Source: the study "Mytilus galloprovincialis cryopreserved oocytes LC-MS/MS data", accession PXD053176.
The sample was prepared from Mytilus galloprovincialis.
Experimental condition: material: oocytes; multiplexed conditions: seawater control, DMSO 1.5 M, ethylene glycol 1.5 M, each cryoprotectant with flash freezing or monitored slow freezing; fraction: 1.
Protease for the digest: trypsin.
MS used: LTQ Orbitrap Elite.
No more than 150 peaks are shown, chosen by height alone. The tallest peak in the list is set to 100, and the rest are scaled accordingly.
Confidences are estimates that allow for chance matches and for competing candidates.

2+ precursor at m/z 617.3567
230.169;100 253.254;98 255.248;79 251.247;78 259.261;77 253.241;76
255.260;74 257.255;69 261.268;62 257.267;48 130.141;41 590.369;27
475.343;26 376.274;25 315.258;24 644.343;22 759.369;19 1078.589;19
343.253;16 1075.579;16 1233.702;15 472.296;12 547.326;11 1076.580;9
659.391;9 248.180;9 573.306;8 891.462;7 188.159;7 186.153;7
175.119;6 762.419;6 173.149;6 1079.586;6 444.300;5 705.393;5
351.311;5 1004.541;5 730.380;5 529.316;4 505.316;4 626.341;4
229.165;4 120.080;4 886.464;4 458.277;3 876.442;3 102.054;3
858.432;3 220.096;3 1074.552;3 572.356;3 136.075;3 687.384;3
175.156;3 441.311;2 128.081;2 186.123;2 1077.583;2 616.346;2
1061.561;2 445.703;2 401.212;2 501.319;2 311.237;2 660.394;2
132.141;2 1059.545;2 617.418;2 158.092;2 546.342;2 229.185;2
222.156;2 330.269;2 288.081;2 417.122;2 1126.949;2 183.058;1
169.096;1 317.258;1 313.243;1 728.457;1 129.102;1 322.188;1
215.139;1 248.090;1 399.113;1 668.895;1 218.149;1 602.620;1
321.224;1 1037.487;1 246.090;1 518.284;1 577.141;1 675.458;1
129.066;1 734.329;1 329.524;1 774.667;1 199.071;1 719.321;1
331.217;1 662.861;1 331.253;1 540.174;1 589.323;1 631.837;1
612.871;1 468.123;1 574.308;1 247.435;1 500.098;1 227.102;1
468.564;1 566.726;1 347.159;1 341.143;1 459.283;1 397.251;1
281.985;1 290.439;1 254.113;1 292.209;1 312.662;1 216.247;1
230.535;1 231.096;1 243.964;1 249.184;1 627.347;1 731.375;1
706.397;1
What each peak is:
mz,ion
376.274,y1
475.343,y2
590.369,y3
705.393,y4
762.419,y5
891.462,y6
343.253,b1
472.296,b2
529.316,b3
644.343,b4
759.369,b5
858.432,b6
572.356,y3-H2O
687.384,y4-H2O
315.258,a1
444.300,a2
501.319,a3
616.346,a4
731.375,a5
1233.702,p
102.054,imm E
230.169,tag ion
130.141,tag reporter
706.397,y4 13C
Shortlist: {"(+229.16)-IEGN(+0.98)DVK(+229.16)": "almost certain, 99%"}
Formula: C48[13C]8H94N10[15N]2O18
Monoisotopic mass: 1232.7018 Da
Precursor mass error: -2.4 ppm
Matched intensity: 29%
Cleavages seen: 6 of 6
Organism: Mytilus galloprovincialis
Neutral mass: 1232.699 Da
Stretches of unproven order: none